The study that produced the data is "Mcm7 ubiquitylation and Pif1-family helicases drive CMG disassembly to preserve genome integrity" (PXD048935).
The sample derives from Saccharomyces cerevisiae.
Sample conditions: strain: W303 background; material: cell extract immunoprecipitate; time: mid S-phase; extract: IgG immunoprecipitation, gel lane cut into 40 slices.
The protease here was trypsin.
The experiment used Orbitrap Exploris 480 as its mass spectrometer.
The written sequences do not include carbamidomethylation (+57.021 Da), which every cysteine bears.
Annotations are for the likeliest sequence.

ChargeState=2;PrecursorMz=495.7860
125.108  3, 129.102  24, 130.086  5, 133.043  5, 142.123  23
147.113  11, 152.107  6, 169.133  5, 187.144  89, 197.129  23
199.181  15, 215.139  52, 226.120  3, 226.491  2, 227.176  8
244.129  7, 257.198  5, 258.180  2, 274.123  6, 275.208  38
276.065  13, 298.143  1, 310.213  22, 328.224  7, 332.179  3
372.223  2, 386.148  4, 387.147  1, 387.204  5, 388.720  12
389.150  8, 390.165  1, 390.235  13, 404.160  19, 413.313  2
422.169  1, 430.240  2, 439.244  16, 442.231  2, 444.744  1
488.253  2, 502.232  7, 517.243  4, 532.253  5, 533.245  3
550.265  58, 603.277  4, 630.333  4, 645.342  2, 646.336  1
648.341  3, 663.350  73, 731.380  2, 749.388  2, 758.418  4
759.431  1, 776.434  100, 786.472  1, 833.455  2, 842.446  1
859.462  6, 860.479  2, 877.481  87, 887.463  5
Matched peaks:
129.10: y1-H2O
130.09: y1-NH3
133.04: imm. C(cam)
147.11: y1
187.14: a2
197.13: b2-H2O
199.18: internal LI-CO
215.14: b2
227.18: internal LI
244.13: internal DK
257.20: y2-H2O
258.18: y2-NH3
274.12: internal IC
275.21: y2
276.07: internal CD
310.21: b3-H2O
328.22: b3
332.18: y5^2+
372.22: y3-H2O
387.20: internal LIC
388.72: y6^2+
389.15: internal ICD
390.24: y3
404.16: internal CDK
430.24: y7-H2O^2+
439.24: y7^2+
488.25: internal TLIC
502.23: internal LICD
517.24: internal ICDK
532.25: y4-H2O
550.27: y4
645.34: y5-H2O
663.35: y5
758.42: y6-H2O
776.43: y6
877.48: y7
ID: ITLICDKK
Posterior probability: 99%
Mods: only the fixed ones
Calculated monoisotopic mass: 989.5580 Da
Intensity explained: 89%
Cleavages seen: 7 of 7
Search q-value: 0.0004
Protein: Protein DIA2 (DIA2, Q08496)
Location: 428-435
Organism: Saccharomyces cerevisiae
Order not fixed by the main ion series: none